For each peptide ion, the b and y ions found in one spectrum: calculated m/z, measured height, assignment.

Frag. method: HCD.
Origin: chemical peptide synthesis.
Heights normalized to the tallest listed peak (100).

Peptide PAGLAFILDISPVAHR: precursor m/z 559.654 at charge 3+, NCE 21
mz:169.097 y:17 ion:b2+
mz:175.119 y:6 ion:y1+
mz:226.119 y:7 ion:b3+
mz:290.172 y:50 ion:y5++
mz:333.688 y:38 ion:y6++
mz:339.203 y:13 ion:b4+
mz:390.230 y:15 ion:y7++
mz:410.240 y:11 ion:b5+
mz:447.743 y:10 ion:y8++
mz:482.283 y:7 ion:y4+
mz:504.285 y:21 ion:y9++
mz:557.308 y:35 ion:b6+
mz:560.827 y:7 ion:y10++
mz:579.336 y:100 ion:y5+
mz:634.362 y:9 ion:y11++
mz:666.368 y:71 ion:y6+
mz:669.880 y:19 ion:y12++
mz:670.392 y:62 ion:b7+
mz:751.922 y:5 ion:b15++
mz:754.933 y:58 ion:y14++
mz:779.452 y:15 ion:y7+
mz:783.476 y:11 ion:b8+
mz:790.451 y:33 ion:y15++
mz:894.479 y:29 ion:y8+
mz:898.503 y:59 ion:b9+
mz:1007.563 y:9 ion:y9+
mz:1011.587 y:12 ion:b10+
mz:1098.619 y:10 ion:b11+

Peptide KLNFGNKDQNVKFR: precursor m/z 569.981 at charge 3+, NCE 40
mz:175.119 y:100 ion:y1+
mz:242.186 y:8 ion:b2+
mz:322.187 y:27 ion:y2+
mz:450.282 y:31 ion:y3+
mz:503.298 y:5 ion:b4+
mz:517.791 y:9 ion:y8++
mz:549.351 y:17 ion:y4+
mz:574.812 y:7 ion:y9++
mz:603.323 y:16 ion:y10++
mz:663.394 y:20 ion:y5+
mz:676.857 y:11 ion:y11++
mz:733.879 y:10 ion:y12++
mz:790.421 y:7 ion:y13++
mz:791.452 y:41 ion:y6+
mz:906.479 y:45 ion:y7+
mz:1034.574 y:11 ion:y8+
mz:1148.617 y:6 ion:y9+
mz:1205.639 y:10 ion:y10+

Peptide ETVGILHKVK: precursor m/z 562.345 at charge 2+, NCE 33
mz:147.113 y:31 ion:y1+
mz:231.098 y:32 ion:b2+
mz:246.181 y:18 ion:y2+
mz:312.713 y:5 ion:y5++
mz:330.166 y:2 ion:b3+
mz:369.255 y:2 ion:y6++
mz:374.276 y:29 ion:y3+
mz:387.187 y:12 ion:b4+
mz:397.766 y:26 ion:y7++
mz:447.300 y:28 ion:y8++
mz:497.824 y:14 ion:y9++
mz:500.271 y:4 ion:b5+
mz:511.335 y:45 ion:y4+
mz:624.419 y:64 ion:y5+
mz:737.503 y:15 ion:y6+
mz:750.414 y:4 ion:b7+
mz:794.525 y:100 ion:y7+
mz:878.509 y:8 ion:b8+
mz:893.593 y:42 ion:y8+
mz:977.578 y:8 ion:b9+
mz:994.641 y:3 ion:y9+

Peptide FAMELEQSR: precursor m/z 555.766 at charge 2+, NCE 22
mz:175.119 y:6 ion:y1+
mz:219.113 y:86 ion:b2+
mz:262.151 y:13 ion:y2+
mz:350.153 y:18 ion:b3+
mz:381.193 y:1 ion:y6++
mz:390.210 y:19 ion:y3+
mz:446.713 y:100 ion:y7++
mz:479.196 y:27 ion:b4+
mz:482.232 y:9 ion:y8++
mz:519.252 y:59 ion:y4+
mz:592.280 y:17 ion:b5+
mz:632.336 y:68 ion:y5+
mz:721.323 y:6 ion:b6+
mz:761.379 y:67 ion:y6+
mz:849.381 y:4 ion:b7+
mz:892.419 y:94 ion:y7+
mz:936.413 y:2 ion:b8+
mz:963.456 y:19 ion:y8+